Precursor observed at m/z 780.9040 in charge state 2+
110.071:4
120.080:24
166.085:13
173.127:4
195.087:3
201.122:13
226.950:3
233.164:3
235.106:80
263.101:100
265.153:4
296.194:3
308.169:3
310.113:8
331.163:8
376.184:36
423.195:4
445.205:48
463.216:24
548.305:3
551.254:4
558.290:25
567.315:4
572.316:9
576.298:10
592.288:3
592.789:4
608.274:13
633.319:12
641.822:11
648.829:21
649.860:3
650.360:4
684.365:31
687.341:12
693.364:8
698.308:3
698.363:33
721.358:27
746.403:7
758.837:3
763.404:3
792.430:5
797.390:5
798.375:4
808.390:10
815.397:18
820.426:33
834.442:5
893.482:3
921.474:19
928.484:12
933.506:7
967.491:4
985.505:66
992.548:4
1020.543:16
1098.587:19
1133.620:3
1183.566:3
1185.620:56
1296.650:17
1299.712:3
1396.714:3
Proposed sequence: DFISLGLQDGHLVF, probability 0.99
Modified residues: none
Molecular formula: C73H109N17O21
Mass error: -3.2 ppm
Backbone bonds with an ion: 11 of 13
Organism: Homo sapiens
Stretches of unproven order: D1-F2, G10-H11
Identified fragments:
- y1, 166.085
- y2, 265.153
- y5, 572.316
- y6, 687.341
- y7, 815.397
- y8, 928.484
- y9, 985.505
- y10, 1098.587
- y11, 1185.620
- y12^2, 649.860
- b2, 263.101
- b3, 376.184
- b4, 463.216
- b5, 576.298
- b6, 633.319
- b7, 746.403
- b11, 1183.566
- b11^2, 592.288
- b12, 1296.650
- b12^2, 648.829
- b13^2, 698.363
- y7-H2O, 797.390
- y7-NH3, 798.375
- y9-H2O, 967.491
- b4-H2O, 445.205
- b5-H2O, 558.290
- a2, 235.106
- a5, 548.305
- int. IS-CO, 173.127
- int. GH, 195.087
- int. IS, 201.122
- int. GHL, 308.169
- int. DGH, 310.113
- int. DGHL, 423.195
- imm(H), 110.071
- imm(F), 120.080
- b11^2 isotope, 592.789
- y12^2 isotope, 650.360

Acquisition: Origin (species): Homo sapiens. Conditions of this sample: material: urine. Fragmentation was done with HCD.